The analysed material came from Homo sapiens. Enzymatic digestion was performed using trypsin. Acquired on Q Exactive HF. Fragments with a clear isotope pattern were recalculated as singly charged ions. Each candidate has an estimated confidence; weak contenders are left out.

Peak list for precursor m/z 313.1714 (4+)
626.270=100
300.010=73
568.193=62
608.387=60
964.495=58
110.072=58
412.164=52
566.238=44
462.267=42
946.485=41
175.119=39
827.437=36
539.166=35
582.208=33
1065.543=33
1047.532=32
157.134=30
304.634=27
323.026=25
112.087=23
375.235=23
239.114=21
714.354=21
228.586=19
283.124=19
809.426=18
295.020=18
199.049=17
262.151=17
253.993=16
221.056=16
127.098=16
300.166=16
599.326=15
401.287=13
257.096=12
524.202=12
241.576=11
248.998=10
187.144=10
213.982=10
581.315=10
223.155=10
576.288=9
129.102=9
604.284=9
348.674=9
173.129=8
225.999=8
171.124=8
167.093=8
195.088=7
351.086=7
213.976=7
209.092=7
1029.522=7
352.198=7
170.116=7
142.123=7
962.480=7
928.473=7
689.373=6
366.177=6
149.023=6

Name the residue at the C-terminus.
R (arginine).

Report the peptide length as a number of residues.
11 amino acid residues.

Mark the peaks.
175.119 (y1) | 262.151 (y2) | 375.235 (y3) | 462.267 (y4) | 599.326 (y5) | 300.166 (y5++) | 714.354 (y6) | 827.437 (y7) | 964.495 (y8) | 1065.543 (y9) | 581.315 (y5-H2O) | 348.674 (y6-H2O++) | 809.426 (y7-H2O) | 946.485 (y8-H2O) | 1047.532 (y9-H2O) | 157.134 (a2) | 352.198 (int(LTH)) | 366.177 (int(HID)) | 110.072 (immonium H) | 112.087 (immonium R-NH3)

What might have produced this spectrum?
ALTHIDHSLSR (near certain, 99%)

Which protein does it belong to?
Methionine--tRNA ligase, cytoplasmic (MARS1, P56192), residues 120 to 130.

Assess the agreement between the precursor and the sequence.
Taking 313.1716 as the calculated m/z, the error equals -0.8 ppm.

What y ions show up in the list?
y1, y2, y3, y4, y5, y6, y7, y8 and y9.

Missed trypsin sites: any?
Missed cleavages: none.